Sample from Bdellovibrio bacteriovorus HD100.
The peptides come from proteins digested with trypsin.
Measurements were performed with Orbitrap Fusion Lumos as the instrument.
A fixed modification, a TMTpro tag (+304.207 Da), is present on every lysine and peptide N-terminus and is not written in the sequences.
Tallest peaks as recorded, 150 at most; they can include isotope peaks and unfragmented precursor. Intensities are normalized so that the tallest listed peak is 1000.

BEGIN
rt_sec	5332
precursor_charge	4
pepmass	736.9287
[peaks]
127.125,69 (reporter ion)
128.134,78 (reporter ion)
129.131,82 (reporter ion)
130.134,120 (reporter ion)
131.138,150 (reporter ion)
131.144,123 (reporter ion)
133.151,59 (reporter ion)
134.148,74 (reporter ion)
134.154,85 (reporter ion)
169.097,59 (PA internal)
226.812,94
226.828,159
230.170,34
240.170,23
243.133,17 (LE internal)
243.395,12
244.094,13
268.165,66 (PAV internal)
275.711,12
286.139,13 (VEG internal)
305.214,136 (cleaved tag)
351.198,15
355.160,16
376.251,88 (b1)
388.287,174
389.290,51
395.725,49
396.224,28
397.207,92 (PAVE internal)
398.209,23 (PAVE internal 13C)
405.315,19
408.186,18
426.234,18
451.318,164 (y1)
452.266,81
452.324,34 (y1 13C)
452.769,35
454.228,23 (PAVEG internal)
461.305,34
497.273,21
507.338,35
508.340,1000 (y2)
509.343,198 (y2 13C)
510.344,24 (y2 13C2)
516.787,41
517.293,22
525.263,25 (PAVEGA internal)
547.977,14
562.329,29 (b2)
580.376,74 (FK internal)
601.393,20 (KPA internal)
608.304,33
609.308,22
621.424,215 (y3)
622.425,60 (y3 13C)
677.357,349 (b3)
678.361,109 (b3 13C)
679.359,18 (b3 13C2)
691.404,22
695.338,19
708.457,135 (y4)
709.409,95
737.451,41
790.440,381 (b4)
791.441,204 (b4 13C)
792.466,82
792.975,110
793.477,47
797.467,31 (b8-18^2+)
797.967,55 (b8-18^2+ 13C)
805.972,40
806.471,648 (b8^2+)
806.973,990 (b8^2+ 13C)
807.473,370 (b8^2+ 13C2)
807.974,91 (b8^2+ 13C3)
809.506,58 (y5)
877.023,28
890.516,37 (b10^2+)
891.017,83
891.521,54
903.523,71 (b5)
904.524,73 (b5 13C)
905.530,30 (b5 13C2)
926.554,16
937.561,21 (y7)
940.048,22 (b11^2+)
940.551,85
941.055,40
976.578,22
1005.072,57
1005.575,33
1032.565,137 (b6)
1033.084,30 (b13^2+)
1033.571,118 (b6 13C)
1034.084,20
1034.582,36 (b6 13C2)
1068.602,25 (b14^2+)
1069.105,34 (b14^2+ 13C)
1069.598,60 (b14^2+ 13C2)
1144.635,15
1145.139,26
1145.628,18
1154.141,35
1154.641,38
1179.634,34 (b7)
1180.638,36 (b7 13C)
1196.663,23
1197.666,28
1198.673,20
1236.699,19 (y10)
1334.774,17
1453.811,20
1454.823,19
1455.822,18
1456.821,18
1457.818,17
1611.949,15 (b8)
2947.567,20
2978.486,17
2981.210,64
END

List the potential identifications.
* AWDLLEFKPAVEGATSLGK (confidence 99%)

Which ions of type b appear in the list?
b1, b2, b3, b4, b5, b6, b7, b8, b10, b11, b13 and b14.